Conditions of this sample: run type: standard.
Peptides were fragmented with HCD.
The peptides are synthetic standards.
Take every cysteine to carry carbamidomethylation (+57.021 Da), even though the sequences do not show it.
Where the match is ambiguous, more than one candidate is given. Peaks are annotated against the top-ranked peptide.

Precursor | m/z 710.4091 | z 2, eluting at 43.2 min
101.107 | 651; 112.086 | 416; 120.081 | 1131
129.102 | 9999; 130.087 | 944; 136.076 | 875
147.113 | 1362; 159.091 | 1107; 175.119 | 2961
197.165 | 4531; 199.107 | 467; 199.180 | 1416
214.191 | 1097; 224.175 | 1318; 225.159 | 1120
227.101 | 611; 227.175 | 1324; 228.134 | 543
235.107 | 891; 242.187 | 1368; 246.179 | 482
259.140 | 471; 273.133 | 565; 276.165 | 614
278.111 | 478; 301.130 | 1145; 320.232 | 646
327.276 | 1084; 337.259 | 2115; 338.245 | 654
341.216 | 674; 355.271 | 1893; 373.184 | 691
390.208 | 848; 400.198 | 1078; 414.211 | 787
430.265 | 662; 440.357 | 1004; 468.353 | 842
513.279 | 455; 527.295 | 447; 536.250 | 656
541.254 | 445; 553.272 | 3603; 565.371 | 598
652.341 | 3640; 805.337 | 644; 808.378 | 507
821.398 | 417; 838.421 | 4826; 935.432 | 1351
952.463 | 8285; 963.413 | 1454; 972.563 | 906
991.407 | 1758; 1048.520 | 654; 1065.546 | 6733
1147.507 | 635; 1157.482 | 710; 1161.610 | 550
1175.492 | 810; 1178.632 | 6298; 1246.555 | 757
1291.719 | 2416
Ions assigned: y7 952.46, y8 1065.55, y9 1178.63, y6 838.42, y5 652.34, y4 553.27, y1 175.12, y10 1291.72, b3-18 337.26, b3 355.27, internal LL-28 199.18, b2 242.19, y7-17 935.43, internal LL 227.18, b2-18 224.18, internal NW 301.13, b2-17 225.16, immonium W 159.09, a2 214.19, a3 327.28, internal NWV 400.20, a4 440.36, immonium Y 136.08, y3 390.21, b4 468.35, internal LNW 414.21, y3-17 373.18, internal LLN 341.22, y4-17 536.25, b3-17 338.25, y8-17 1048.52, a1 101.11, y2 276.17, b5-17 565.37, internal NW-28 273.13, y9-17 1161.61, internal LN 228.13, internal YN 278.11, y2-17 259.14, internal LNWV 513.28, internal LLNW 527.30, y6-17 821.40, immonium R-17 112.09
Candidates, best first: {"KLLLNWVYNTR": "99%"}
Chemical formula: C67H106N18O16; Precursor mass error: +0.2 ppm; Intensity explained: 70%; Backbone bonds with an ion: 10 of 10; Neutral mass: 1418.804 Da